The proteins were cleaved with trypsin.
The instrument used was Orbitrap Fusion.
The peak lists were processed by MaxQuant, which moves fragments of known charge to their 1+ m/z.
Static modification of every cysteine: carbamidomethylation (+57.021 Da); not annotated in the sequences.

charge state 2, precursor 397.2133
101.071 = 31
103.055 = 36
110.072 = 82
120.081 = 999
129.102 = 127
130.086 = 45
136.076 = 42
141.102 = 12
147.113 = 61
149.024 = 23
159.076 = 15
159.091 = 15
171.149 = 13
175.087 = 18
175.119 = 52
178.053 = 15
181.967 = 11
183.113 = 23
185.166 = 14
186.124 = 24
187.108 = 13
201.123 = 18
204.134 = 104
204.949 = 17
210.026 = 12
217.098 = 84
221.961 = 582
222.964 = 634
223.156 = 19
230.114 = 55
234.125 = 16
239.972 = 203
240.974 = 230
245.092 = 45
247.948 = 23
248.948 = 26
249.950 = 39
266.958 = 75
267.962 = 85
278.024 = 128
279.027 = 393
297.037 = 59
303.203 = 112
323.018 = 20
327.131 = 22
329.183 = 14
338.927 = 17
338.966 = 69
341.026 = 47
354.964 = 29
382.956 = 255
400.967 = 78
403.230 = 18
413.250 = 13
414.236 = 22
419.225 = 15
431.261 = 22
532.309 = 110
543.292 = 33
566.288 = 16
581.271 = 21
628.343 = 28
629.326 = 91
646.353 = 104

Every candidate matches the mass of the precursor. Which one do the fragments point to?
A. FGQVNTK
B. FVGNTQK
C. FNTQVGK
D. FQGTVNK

C, peptide FNTQVGK.

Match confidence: confident, 99%
Peak annotations:
101.07,imm. Q
120.08,imm. F
129.10,y1-H2O
130.09,y1-NH3
147.11,y1
186.12,y2-H2O
187.11,y2-NH3
204.13,y2
234.13,a2
245.09,b2-NH3
303.20,y3
329.18,int. TQV
413.25,y4-H2O
414.24,y4-NH3
431.26,y4
532.31,y5
628.34,y6-H2O
629.33,y6-NH3
646.35,y6